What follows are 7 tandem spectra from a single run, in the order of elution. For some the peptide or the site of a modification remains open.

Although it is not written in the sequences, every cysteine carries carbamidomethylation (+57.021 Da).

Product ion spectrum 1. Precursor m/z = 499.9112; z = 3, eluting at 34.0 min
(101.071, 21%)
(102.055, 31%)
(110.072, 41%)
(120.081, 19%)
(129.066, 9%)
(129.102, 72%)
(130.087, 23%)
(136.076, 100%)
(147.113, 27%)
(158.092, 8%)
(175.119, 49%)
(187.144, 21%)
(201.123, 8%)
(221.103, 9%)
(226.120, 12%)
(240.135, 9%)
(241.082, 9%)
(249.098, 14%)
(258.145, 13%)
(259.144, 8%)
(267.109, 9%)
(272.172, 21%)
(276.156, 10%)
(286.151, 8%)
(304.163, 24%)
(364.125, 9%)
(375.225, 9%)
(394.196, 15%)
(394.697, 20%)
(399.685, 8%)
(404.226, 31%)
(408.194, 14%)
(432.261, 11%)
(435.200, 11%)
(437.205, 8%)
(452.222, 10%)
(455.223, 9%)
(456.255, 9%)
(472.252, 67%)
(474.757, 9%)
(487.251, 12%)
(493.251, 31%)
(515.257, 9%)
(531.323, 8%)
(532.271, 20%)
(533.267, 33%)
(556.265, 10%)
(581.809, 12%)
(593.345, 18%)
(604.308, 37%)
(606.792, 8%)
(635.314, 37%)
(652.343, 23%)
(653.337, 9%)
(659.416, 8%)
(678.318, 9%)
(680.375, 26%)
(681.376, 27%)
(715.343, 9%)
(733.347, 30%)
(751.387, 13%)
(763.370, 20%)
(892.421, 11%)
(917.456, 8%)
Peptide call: IRSDYQEAETQR at M+2 (confident, 99%)
PTMs: none
Share of listed intensity explained: 41%
Identified fragments:
(101.071, 21%) [Q immonium]
(102.055, 31%) [E immonium]
(110.072, 41%) [?]
(120.081, 19%) [?]
(129.066, 9%) [?]
(129.102, 72%) [?]
(130.087, 23%) [?]
(136.076, 100%) [Y immonium]
(147.113, 27%) [?]
(158.092, 8%) [y1-NH3]
(175.119, 49%) [y1]
(187.144, 21%) [?]
(201.123, 8%) [?]
(221.103, 9%) [?]
(226.120, 12%) [?]
(240.135, 9%) [?]
(241.082, 9%) [?]
(249.098, 14%) [?]
(258.145, 13%) [?]
(259.144, 8%) [?]
(267.109, 9%) [?]
(272.172, 21%) [?]
(276.156, 10%) [?]
(286.151, 8%) [y2-NH3]
(304.163, 24%) [?]
(364.125, 9%) [?]
(375.225, 9%) [?]
(394.196, 15%) [?]
(394.697, 20%) [?]
(399.685, 8%) [?]
(404.226, 31%) [y3]
(408.194, 14%) [?]
(432.261, 11%) [?]
(435.200, 11%) [?]
(437.205, 8%) [?]
(452.222, 10%) [?]
(455.223, 9%) [b4-NH3]
(456.255, 9%) [?]
(472.252, 67%) [b4]
(474.757, 9%) [?]
(487.251, 12%) [?]
(493.251, 31%) [?]
(515.257, 9%) [y4-H2O]
(531.323, 8%) [?]
(532.271, 20%) [?]
(533.267, 33%) [y4]
(556.265, 10%) [?]
(581.809, 12%) [?]
(593.345, 18%) [?]
(604.308, 37%) [y5]
(606.792, 8%) [?]
(635.314, 37%) [b5]
(652.343, 23%) [?]
(653.337, 9%) [?]
(659.416, 8%) [?]
(678.318, 9%) [?]
(680.375, 26%) [?]
(681.376, 27%) [?]
(715.343, 9%) [y6-H2O]
(733.347, 30%) [y6]
(751.387, 13%) [?]
(763.370, 20%) [b6]
(892.421, 11%) [b7]
(917.456, 8%) [?]

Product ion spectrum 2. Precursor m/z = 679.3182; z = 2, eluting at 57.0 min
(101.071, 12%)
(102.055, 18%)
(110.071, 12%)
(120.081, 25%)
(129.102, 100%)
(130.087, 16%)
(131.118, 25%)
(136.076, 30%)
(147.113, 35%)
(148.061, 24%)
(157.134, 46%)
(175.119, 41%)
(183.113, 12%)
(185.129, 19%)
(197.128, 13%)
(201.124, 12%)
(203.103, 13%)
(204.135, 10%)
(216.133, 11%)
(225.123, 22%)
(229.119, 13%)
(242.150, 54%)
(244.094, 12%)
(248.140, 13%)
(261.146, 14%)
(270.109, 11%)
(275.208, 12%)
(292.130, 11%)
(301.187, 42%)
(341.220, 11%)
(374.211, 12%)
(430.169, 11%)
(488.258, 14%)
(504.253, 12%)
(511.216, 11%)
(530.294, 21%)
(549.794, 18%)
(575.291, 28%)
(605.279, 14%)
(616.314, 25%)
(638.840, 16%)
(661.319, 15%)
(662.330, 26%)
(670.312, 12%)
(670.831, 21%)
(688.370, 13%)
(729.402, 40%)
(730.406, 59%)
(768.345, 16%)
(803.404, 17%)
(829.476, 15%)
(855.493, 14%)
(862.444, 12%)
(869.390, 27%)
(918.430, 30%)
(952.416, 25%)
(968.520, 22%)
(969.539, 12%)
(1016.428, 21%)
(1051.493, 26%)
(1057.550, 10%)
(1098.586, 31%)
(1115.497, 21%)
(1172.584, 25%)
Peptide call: IQVM[+15.9949]TYEEAEK at M+1 (confident, 99%)
PTMs: oxidation on M4
Share of listed intensity explained: 34%
Identified fragments:
(101.071, 12%) [Q immonium]
(102.055, 18%) [E immonium]
(110.071, 12%) [?]
(120.081, 25%) [?]
(129.102, 100%) [y1-H2O]
(130.087, 16%) [y1-NH3]
(131.118, 25%) [?]
(136.076, 30%) [Y immonium]
(147.113, 35%) [y1]
(148.061, 24%) [?]
(157.134, 46%) [?]
(175.119, 41%) [?]
(183.113, 12%) [?]
(185.129, 19%) [?]
(197.128, 13%) [?]
(201.124, 12%) [?]
(203.103, 13%) [?]
(204.135, 10%) [?]
(216.133, 11%) [?]
(225.123, 22%) [b2-NH3]
(229.119, 13%) [?]
(242.150, 54%) [b2]
(244.094, 12%) [?]
(248.140, 13%) [?]
(261.146, 14%) [?]
(270.109, 11%) [?]
(275.208, 12%) [?]
(292.130, 11%) [?]
(301.187, 42%) [?]
(341.220, 11%) [b3]
(374.211, 12%) [?]
(430.169, 11%) [?]
(488.258, 14%) [b4]
(504.253, 12%) [?]
(511.216, 11%) [?]
(530.294, 21%) [?]
(549.794, 18%) [?]
(575.291, 28%) [?]
(605.279, 14%) [y5]
(616.314, 25%) [?]
(638.840, 16%) [?]
(661.319, 15%) [?]
(662.330, 26%) [?]
(670.312, 12%) [parent-NH3²⁺]
(670.831, 21%) [?]
(688.370, 13%) [b6-CH4SO]
(729.402, 40%) [?]
(730.406, 59%) [?]
(768.345, 16%) [y6]
(803.404, 17%) [?]
(829.476, 15%) [?]
(855.493, 14%) [?]
(862.444, 12%) [?]
(869.390, 27%) [y7]
(918.430, 30%) [?]
(952.416, 25%) [?]
(968.520, 22%) [?]
(969.539, 12%) [?]
(1016.428, 21%) [y8]
(1051.493, 26%) [y9-CH4SO]
(1057.550, 10%) [?]
(1098.586, 31%) [?]
(1115.497, 21%) [y9]
(1172.584, 25%) [?]

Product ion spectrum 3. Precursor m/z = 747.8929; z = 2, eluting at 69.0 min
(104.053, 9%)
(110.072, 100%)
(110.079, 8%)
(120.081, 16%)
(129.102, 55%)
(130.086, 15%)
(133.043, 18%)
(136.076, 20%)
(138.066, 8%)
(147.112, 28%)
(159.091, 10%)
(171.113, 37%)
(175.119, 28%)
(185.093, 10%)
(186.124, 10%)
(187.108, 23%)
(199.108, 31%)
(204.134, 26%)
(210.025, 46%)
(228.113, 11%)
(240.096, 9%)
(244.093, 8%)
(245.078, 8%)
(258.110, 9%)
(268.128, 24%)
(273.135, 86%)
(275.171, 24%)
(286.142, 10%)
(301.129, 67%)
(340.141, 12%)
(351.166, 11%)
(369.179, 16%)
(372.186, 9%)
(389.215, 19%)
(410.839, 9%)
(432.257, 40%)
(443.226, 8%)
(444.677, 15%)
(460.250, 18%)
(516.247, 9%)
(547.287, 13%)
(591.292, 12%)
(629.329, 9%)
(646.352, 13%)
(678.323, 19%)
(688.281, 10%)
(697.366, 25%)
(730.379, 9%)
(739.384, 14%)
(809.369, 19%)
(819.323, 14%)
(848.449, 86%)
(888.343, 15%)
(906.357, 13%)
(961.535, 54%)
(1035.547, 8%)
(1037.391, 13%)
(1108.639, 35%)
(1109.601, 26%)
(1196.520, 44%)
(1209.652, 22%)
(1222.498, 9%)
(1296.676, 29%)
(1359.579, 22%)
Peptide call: TPSTFLTTVDKER (confident, 99%)
PTMs: none
Share of listed intensity explained: 34%
Protein match: Dolichyl-diphosphooligosaccharide--protein glycosyltransferase subunit 2 (DPMN_069810, A0A9D3YZQ2)
Protein positions: 21-33
Peptide ends: one end was not made by the enzyme
Identified fragments:
(104.053, 9%) [?]
(110.072, 100%) [?]
(110.079, 8%) [?]
(120.081, 16%) [F immonium]
(129.102, 55%) [?]
(130.086, 15%) [?]
(133.043, 18%) [?]
(136.076, 20%) [?]
(138.066, 8%) [?]
(147.112, 28%) [?]
(159.091, 10%) [?]
(171.113, 37%) [a2]
(175.119, 28%) [y1]
(185.093, 10%) [?]
(186.124, 10%) [?]
(187.108, 23%) [?]
(199.108, 31%) [b2]
(204.134, 26%) [?]
(210.025, 46%) [?]
(228.113, 11%) [?]
(240.096, 9%) [?]
(244.093, 8%) [?]
(245.078, 8%) [?]
(258.110, 9%) [?]
(268.128, 24%) [b3-H2O]
(273.135, 86%) [?]
(275.171, 24%) [?]
(286.142, 10%) [b3]
(301.129, 67%) [?]
(340.141, 12%) [?]
(351.166, 11%) [?]
(369.179, 16%) [b4-H2O]
(372.186, 9%) [?]
(389.215, 19%) [?]
(410.839, 9%) [?]
(432.257, 40%) [y3]
(443.226, 8%) [?]
(444.677, 15%) [?]
(460.250, 18%) [?]
(516.247, 9%) [b5-H2O]
(547.287, 13%) [y4]
(591.292, 12%) [?]
(629.329, 9%) [b6-H2O]
(646.352, 13%) [y5]
(678.323, 19%) [?]
(688.281, 10%) [?]
(697.366, 25%) [y12²⁺]
(730.379, 9%) [b7-H2O]
(739.384, 14%) [parent-NH3²⁺]
(809.369, 19%) [?]
(819.323, 14%) [?]
(848.449, 86%) [y7]
(888.343, 15%) [?]
(906.357, 13%) [?]
(961.535, 54%) [y8]
(1035.547, 8%) [?]
(1037.391, 13%) [?]
(1108.639, 35%) [?]
(1109.601, 26%) [?]
(1196.520, 44%) [?]
(1209.652, 22%) [y10]
(1222.498, 9%) [?]
(1296.676, 29%) [y11]
(1359.579, 22%) [?]

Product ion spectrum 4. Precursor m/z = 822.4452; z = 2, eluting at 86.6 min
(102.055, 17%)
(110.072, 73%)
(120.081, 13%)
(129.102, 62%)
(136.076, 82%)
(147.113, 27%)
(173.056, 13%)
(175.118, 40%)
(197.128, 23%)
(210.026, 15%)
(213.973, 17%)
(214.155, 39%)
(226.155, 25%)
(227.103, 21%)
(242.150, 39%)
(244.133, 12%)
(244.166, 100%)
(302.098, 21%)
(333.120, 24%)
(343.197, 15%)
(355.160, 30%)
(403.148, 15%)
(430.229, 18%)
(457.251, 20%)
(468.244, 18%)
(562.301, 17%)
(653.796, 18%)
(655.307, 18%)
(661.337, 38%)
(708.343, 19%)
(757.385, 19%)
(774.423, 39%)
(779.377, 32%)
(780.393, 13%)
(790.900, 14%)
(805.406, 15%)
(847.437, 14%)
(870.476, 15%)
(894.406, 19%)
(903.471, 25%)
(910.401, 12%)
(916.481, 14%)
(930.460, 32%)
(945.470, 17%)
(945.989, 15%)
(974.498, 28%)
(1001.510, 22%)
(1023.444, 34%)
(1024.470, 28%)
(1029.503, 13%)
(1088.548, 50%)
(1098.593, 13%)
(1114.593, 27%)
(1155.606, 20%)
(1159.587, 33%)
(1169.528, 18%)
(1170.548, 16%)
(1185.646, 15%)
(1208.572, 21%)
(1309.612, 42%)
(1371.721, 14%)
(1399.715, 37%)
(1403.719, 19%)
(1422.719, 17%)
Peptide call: RYEIPVGDALVGEPK at M+1 (confident, 99%)
PTMs: none
Share of listed intensity explained: 29%
Protein match: Uncharacterized protein (DPMN_094366, A0A9D4R1W3)
Protein positions: 60-74
Identified fragments:
(102.055, 17%) [E immonium]
(110.072, 73%) [?]
(120.081, 13%) [?]
(129.102, 62%) [y1-H2O]
(136.076, 82%) [Y immonium]
(147.113, 27%) [y1]
(173.056, 13%) [?]
(175.118, 40%) [?]
(197.128, 23%) [?]
(210.026, 15%) [?]
(213.973, 17%) [?]
(214.155, 39%) [?]
(226.155, 25%) [y2-H2O]
(227.103, 21%) [?]
(242.150, 39%) [?]
(244.133, 12%) [?]
(244.166, 100%) [y2]
(302.098, 21%) [?]
(333.120, 24%) [?]
(343.197, 15%) [?]
(355.160, 30%) [?]
(403.148, 15%) [?]
(430.229, 18%) [y4]
(457.251, 20%) [?]
(468.244, 18%) [?]
(562.301, 17%) [b4]
(653.796, 18%) [?]
(655.307, 18%) [?]
(661.337, 38%) [?]
(708.343, 19%) [?]
(757.385, 19%) [?]
(774.423, 39%) [?]
(779.377, 32%) [?]
(780.393, 13%) [?]
(790.900, 14%) [?]
(805.406, 15%) [?]
(847.437, 14%) [?]
(870.476, 15%) [?]
(894.406, 19%) [?]
(903.471, 25%) [?]
(910.401, 12%) [?]
(916.481, 14%) [?]
(930.460, 32%) [b8]
(945.470, 17%) [?]
(945.989, 15%) [?]
(974.498, 28%) [?]
(1001.510, 22%) [b9]
(1023.444, 34%) [?]
(1024.470, 28%) [?]
(1029.503, 13%) [?]
(1088.548, 50%) [?]
(1098.593, 13%) [?]
(1114.593, 27%) [b10]
(1155.606, 20%) [?]
(1159.587, 33%) [?]
(1169.528, 18%) [?]
(1170.548, 16%) [?]
(1185.646, 15%) [?]
(1208.572, 21%) [?]
(1309.612, 42%) [?]
(1371.721, 14%) [a13]
(1399.715, 37%) [b13]
(1403.719, 19%) [?]
(1422.719, 17%) [?]

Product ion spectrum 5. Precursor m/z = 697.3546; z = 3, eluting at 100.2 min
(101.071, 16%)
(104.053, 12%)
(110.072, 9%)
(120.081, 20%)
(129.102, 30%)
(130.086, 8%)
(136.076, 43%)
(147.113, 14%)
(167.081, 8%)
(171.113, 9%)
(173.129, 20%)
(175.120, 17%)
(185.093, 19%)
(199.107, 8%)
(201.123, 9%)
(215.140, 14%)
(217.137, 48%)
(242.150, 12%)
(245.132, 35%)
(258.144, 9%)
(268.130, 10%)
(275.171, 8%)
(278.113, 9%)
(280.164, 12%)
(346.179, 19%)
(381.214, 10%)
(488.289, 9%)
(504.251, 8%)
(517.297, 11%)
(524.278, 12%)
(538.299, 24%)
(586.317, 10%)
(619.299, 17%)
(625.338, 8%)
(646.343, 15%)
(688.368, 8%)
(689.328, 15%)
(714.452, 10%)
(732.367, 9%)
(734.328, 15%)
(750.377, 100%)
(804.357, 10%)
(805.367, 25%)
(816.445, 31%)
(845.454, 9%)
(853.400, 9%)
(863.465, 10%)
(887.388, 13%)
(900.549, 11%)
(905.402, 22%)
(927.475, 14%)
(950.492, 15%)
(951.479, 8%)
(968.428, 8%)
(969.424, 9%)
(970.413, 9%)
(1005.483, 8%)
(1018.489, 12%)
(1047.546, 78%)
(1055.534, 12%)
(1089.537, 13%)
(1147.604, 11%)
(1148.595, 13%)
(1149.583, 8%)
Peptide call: unidentified

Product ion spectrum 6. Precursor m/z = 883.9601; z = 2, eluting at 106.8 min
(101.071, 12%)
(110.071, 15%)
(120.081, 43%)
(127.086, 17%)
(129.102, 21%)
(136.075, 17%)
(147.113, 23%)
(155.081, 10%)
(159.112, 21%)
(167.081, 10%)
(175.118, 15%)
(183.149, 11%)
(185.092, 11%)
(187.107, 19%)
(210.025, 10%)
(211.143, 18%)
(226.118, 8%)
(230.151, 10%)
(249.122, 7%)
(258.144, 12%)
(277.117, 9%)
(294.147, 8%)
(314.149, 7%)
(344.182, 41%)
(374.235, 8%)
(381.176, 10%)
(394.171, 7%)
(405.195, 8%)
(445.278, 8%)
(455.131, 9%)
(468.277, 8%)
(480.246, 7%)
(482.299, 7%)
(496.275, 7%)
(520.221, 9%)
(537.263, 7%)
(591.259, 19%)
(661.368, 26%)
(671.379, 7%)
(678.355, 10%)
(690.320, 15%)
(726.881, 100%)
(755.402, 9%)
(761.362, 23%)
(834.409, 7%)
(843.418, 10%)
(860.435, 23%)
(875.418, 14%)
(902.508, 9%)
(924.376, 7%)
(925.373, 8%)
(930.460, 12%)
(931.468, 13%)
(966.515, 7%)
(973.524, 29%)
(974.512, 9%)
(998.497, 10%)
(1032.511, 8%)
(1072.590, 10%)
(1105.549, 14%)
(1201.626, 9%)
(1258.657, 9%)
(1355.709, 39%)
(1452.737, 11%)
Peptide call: SVAGPPGEVIVAVADEEK (likely, 75%)
Identified fragments:
(101.071, 12%) [?]
(110.071, 15%) [?]
(120.081, 43%) [?]
(127.086, 17%) [int. GP-CO]
(129.102, 21%) [y1-H2O]
(136.075, 17%) [?]
(147.113, 23%) [y1]
(155.081, 10%) [int. GP]
(159.112, 21%) [a2]
(167.081, 10%) [?]
(175.118, 15%) [?]
(183.149, 11%) [?]
(185.092, 11%) [?]
(187.107, 19%) [b2]
(210.025, 10%) [?]
(211.143, 18%) [?]
(226.118, 8%) [int. AGP]
(230.151, 10%) [a3]
(249.122, 7%) [?]
(258.144, 12%) [b3]
(277.117, 9%) [?]
(294.147, 8%) [?]
(314.149, 7%) [?]
(344.182, 41%) [?]
(374.235, 8%) [?]
(381.176, 10%) [int. PPGE]
(394.171, 7%) [?]
(405.195, 8%) [y3]
(445.278, 8%) [?]
(455.131, 9%) [?]
(468.277, 8%) [?]
(480.246, 7%) [int. PPGEV]
(482.299, 7%) [?]
(496.275, 7%) [int. PGEVI]
(520.221, 9%) [y4]
(537.263, 7%) [?]
(591.259, 19%) [y5]
(661.368, 26%) [?]
(671.379, 7%) [?]
(678.355, 10%) [y13²⁺]
(690.320, 15%) [y6]
(726.881, 100%) [y14²⁺]
(755.402, 9%) [y15²⁺]
(761.362, 23%) [y7]
(834.409, 7%) [?]
(843.418, 10%) [y8-NH3]
(860.435, 23%) [y8]
(875.418, 14%) [?]
(902.508, 9%) [?]
(924.376, 7%) [?]
(925.373, 8%) [?]
(930.460, 12%) [?]
(931.468, 13%) [?]
(966.515, 7%) [?]
(973.524, 29%) [y9]
(974.512, 9%) [?]
(998.497, 10%) [?]
(1032.511, 8%) [?]
(1072.590, 10%) [y10]
(1105.549, 14%) [?]
(1201.626, 9%) [y11]
(1258.657, 9%) [y12]
(1355.709, 39%) [y13]
(1452.737, 11%) [y14]

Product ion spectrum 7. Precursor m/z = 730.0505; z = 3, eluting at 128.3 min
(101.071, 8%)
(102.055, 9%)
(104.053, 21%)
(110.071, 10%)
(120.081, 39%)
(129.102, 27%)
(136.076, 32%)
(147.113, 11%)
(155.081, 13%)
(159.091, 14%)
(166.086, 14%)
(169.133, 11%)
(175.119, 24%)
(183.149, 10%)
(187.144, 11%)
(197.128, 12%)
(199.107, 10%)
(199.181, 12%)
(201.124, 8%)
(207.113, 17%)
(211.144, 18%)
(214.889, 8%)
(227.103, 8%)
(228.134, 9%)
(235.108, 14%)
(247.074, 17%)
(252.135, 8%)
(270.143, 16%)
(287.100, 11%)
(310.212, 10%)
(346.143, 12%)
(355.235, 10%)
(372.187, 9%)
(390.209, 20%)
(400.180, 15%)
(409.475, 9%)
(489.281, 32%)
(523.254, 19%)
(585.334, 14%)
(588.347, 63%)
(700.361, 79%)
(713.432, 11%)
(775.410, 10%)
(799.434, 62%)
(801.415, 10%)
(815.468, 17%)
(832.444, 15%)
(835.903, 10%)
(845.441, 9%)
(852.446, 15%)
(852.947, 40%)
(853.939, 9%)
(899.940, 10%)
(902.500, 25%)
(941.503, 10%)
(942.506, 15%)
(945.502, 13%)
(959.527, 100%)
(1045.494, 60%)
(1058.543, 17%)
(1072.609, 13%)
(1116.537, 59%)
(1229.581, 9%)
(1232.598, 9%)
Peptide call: RID[+14.0157]SVDVMDALGSNIVVNTR (possible, 60%) or R[+14.0157]IDSVDVMDALGSNIVVNTR (unlikely, 25%)
The site of the modification is ambiguous.
Identified fragments, taking the likeliest candidate:
(101.071, 8%) [?]
(102.055, 9%) [?]
(104.053, 21%) [M immonium]
(110.071, 10%) [?]
(120.081, 39%) [?]
(129.102, 27%) [?]
(136.076, 32%) [?]
(147.113, 11%) [?]
(155.081, 13%) [?]
(159.091, 14%) [?]
(166.086, 14%) [?]
(169.133, 11%) [?]
(175.119, 24%) [y1]
(183.149, 10%) [?]
(187.144, 11%) [?]
(197.128, 12%) [?]
(199.107, 10%) [?]
(199.181, 12%) [?]
(201.124, 8%) [?]
(207.113, 17%) [?]
(211.144, 18%) [?]
(214.889, 8%) [?]
(227.103, 8%) [?]
(228.134, 9%) [int. NI]
(235.108, 14%) [?]
(247.074, 17%) [int. MD]
(252.135, 8%) [?]
(270.143, 16%) [?]
(287.100, 11%) [?]
(310.212, 10%) [?]
(346.143, 12%) [int. DVM]
(355.235, 10%) [?]
(372.187, 9%) [int. LGSN]
(390.209, 20%) [y3]
(400.180, 15%) [?]
(409.475, 9%) [?]
(489.281, 32%) [y4]
(523.254, 19%) [b9²⁺]
(585.334, 14%) [b5]
(588.347, 63%) [y5]
(700.361, 79%) [b6]
(713.432, 11%) [?]
(775.410, 10%) [?]
(799.434, 62%) [b7]
(801.415, 10%) [?]
(815.468, 17%) [y7]
(832.444, 15%) [?]
(835.903, 10%) [?]
(845.441, 9%) [?]
(852.446, 15%) [?]
(852.947, 40%) [?]
(853.939, 9%) [?]
(899.940, 10%) [?]
(902.500, 25%) [y8]
(941.503, 10%) [y9-H2O]
(942.506, 15%) [y9-NH3]
(945.502, 13%) [?]
(959.527, 100%) [y9]
(1045.494, 60%) [b9]
(1058.543, 17%) [?]
(1072.609, 13%) [y10]
(1116.537, 59%) [b10]
(1229.581, 9%) [?]
(1232.598, 9%) [?]

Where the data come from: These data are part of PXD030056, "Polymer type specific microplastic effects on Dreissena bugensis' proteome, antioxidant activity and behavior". Sample species: Dreissena rostriformis bugensis. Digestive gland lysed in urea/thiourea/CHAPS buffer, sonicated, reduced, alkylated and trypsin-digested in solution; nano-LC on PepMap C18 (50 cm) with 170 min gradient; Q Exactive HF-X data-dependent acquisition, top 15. Recorded for this sample: material: digestive gland. Proteins were subjected to digestion with trypsin. Instrument used: Q Exactive HF-X.